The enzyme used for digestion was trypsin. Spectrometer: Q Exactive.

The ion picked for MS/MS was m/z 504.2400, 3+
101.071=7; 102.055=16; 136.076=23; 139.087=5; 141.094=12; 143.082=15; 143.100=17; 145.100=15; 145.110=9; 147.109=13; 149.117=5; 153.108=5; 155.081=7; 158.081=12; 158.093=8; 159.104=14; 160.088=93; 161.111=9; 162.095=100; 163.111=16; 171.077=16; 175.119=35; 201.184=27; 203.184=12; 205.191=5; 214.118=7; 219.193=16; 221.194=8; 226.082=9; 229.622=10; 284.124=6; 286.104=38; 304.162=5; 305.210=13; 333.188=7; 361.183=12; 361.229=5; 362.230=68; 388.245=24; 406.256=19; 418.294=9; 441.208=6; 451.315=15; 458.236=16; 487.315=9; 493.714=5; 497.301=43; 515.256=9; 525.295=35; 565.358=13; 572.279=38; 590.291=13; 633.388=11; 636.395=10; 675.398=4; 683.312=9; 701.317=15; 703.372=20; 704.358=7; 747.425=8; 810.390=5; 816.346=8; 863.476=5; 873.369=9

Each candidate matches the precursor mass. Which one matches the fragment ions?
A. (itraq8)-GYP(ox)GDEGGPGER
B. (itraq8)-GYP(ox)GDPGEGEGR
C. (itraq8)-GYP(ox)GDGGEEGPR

(itraq8)-GYP(ox)GDEGGPGER, labeled A. Totals of matched b and y ions: 14 for A, 9 for B and 10 for C.

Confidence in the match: 90%
Fragment matches:
b1 362.23
a2 497.30
int. P(ox)GD 286.10
y6 572.28
y1 175.12
b2 525.30
imm. Y 136.08
imm. E 102.06
y4 458.24
y7 701.32
intact tag 305.21
y3 361.18
y4 2+ 229.62
y5 515.26
y7-H2O 683.31
y9 873.37
y8 816.35
y1-NH3 158.09
y4-NH3 441.21
int. PGE 284.12
y10 2+ 493.71
b5 810.39
y2 304.16